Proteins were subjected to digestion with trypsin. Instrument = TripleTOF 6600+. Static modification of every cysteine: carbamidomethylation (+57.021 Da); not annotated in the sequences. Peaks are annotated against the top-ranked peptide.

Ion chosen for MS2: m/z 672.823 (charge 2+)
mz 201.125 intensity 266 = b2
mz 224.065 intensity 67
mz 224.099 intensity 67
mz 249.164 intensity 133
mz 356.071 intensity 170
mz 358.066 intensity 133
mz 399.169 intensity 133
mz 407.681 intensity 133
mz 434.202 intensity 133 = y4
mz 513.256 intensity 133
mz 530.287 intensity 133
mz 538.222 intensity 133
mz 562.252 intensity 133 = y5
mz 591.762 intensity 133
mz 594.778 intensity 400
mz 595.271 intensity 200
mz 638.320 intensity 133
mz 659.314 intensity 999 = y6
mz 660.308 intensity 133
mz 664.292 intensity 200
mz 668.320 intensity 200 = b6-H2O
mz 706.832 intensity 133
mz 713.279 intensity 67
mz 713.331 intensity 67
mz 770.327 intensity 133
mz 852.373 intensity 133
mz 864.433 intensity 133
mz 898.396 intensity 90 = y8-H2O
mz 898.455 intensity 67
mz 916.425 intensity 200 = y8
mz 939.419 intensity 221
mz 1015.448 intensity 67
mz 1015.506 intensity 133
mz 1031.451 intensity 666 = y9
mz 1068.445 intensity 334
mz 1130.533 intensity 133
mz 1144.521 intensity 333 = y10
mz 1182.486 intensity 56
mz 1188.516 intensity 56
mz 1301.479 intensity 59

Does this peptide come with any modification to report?
No, nothing to report.

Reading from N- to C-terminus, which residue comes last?
It is arginine (R).

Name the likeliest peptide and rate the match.
#1 SLIDEQPQDGSR (confident)

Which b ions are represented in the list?
b2.

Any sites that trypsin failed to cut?
Zero.